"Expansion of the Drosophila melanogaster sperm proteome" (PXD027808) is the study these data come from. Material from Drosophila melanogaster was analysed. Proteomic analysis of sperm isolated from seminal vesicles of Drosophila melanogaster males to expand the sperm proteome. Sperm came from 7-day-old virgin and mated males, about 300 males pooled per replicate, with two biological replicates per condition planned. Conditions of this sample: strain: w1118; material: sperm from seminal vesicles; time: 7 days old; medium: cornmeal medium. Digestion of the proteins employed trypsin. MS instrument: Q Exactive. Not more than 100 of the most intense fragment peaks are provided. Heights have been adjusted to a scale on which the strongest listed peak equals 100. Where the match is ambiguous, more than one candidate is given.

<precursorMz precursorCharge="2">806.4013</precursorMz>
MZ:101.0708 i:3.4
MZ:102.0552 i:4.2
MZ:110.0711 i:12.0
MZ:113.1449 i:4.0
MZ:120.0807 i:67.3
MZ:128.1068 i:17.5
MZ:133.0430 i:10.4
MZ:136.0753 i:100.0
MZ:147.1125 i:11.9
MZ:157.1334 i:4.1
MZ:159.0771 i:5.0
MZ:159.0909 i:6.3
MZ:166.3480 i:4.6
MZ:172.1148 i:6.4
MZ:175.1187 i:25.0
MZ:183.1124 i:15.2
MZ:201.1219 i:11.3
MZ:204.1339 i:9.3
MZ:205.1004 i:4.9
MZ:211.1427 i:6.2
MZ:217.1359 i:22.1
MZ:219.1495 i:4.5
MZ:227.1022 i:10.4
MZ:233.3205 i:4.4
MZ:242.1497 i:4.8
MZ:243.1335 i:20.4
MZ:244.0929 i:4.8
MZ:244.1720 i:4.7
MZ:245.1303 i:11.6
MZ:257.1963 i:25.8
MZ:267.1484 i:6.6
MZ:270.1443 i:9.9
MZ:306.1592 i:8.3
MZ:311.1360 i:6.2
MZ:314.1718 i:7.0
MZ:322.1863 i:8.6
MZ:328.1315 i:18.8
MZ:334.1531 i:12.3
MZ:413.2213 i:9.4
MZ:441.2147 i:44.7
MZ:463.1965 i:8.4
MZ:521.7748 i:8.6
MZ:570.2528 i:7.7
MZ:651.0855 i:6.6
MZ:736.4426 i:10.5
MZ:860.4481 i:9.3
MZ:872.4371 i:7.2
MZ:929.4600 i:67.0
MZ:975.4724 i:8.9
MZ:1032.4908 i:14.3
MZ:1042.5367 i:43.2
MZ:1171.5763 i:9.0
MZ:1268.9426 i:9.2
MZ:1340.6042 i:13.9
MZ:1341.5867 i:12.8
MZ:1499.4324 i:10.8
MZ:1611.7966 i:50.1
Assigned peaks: 175.1187 -> y1, 322.1863 -> y2, 872.4371 -> y7, 929.4600 -> y8, 1042.5367 -> y9, 521.7748 -> y9²⁺, 1171.5763 -> y10, 328.1315 -> b3, 441.2147 -> b4, 570.2528 -> b5, 413.2213 -> a4, 1611.7966 -> prec, 314.1718 -> internal ALE, 101.0708 -> Q immonium, 102.0552 -> E immonium, 110.0711 -> H immonium, 120.0807 -> F immonium
Potential peptides:
1) C[Pyro-carbamidomethyl]LALEIGGQEVHFR (70%)
Precursor neutral mass: 1610.788 Da